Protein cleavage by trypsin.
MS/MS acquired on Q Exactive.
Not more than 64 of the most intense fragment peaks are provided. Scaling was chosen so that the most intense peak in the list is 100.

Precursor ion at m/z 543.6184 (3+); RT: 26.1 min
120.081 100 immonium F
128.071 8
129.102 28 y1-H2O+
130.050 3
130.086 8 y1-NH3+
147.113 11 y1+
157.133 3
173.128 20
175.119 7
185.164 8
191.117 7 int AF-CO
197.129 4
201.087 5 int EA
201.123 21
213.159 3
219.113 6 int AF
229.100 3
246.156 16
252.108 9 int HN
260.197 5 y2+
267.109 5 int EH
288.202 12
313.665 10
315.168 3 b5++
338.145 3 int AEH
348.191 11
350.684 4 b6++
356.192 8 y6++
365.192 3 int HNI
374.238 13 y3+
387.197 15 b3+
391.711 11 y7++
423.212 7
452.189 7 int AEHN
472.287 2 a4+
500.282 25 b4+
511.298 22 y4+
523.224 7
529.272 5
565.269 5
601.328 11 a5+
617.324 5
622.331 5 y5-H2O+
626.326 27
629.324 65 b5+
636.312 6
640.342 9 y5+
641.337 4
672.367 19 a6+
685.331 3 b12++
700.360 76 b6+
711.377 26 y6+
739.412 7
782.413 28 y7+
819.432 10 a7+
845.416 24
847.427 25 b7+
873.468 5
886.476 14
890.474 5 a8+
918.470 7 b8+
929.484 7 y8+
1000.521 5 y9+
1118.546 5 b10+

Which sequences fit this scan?
RTELEAFAAEHNIK (0.99)

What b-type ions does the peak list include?
b3, b4, b5, b6, b7, b8, b10 and b12.

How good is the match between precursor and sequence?
Against the calculated m/z of 543.6179, the error is +1.0 ppm.

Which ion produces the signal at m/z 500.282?
You are looking at b4+ at m/z 500.282, which corresponds to the first 4 residues (RTEL), charge 1+.